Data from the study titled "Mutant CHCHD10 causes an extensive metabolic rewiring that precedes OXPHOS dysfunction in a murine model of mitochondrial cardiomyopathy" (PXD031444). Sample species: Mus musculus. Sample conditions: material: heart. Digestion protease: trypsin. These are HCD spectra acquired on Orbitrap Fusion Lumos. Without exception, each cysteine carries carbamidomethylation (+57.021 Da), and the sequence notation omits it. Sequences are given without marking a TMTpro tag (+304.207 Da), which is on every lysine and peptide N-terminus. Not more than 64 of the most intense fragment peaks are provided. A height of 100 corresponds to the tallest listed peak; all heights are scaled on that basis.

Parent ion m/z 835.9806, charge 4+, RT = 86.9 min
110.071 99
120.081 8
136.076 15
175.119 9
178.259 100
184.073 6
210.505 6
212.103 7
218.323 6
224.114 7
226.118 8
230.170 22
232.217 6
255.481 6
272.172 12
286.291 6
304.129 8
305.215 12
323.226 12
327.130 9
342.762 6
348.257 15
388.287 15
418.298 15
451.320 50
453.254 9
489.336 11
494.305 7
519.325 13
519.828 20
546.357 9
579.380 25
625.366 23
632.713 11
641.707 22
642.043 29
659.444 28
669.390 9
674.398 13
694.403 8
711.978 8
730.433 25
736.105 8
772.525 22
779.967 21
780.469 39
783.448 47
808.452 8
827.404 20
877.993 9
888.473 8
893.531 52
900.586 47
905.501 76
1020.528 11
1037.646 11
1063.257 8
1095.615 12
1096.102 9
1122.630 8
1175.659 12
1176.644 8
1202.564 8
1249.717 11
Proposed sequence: LAGLLQHPDPIVINHVISVDPNDQK [firm]
Calculated mass: 3339.8800 Da; Bond coverage: 18 of 24; Taxon: Mus musculus; Measured neutral mass: 3339.893 Da; Residues whose order the peaks leave open: P8-D9, P10-I11, I13-N14, V16-V19
Annotated peaks:
110.07 imm(H)
212.10 internal PN
305.22 tag ion
327.13 internal DPN
418.30 b1
451.32 y1
453.25 y5 2+
489.34 b2
519.33 b7 2+
546.36 b3
579.38 y2
625.37 b9 2+
641.71 b15 3+
642.04 b15 3+ M+1
659.44 b4
674.40 internal PIVINH
694.40 y3
730.43 b11 2+
772.53 b5
779.97 b12 2+
780.47 b12 2+ M+1
808.45 y4
888.47 y5-NH3
893.53 b14 2+
900.59 b6
905.50 y5
1020.53 y6
1037.65 b7
1249.72 b9